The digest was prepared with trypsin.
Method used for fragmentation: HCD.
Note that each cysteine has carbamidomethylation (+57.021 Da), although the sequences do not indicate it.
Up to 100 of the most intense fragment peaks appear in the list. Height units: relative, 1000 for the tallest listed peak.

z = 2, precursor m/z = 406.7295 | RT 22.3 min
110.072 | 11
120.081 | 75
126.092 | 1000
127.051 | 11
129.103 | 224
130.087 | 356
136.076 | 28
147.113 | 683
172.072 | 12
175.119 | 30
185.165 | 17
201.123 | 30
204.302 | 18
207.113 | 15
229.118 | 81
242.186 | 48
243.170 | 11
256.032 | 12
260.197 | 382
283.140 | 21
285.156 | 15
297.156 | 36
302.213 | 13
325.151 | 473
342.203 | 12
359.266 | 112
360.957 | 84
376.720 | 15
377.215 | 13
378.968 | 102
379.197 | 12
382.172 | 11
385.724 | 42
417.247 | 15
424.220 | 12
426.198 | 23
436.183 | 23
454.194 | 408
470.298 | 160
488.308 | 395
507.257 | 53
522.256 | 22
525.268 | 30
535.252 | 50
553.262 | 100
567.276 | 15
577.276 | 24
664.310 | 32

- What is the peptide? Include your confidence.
  1) (pyro)-QVNEVLK (prob. 0.99)

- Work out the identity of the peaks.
  y1-H2O (129.10), y1-NH3 (130.09), y1 (147.11), int(EV-CO) (201.12), int(EV) (229.12), y2-H2O (242.19), y2-NH3 (243.17), y2 (260.20), a3 (297.16), b3 (325.15), int(EVL) (342.20), y3 (359.27), a4 (426.20), b4-H2O (436.18), b4 (454.19), y4-H2O (470.30), y4 (488.31), a5 (525.27), b5-H2O (535.25), b5 (553.26)

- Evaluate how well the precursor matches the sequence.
  The calculated m/z comes out at 406.7293, for an error of +0.6 ppm.

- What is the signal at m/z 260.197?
  It is y2 at m/z 260.197: the last 2 residues (LK), charge 1+.

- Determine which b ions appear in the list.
  b3, b4 and b5.

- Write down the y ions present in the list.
  y1, y2, y3 and y4.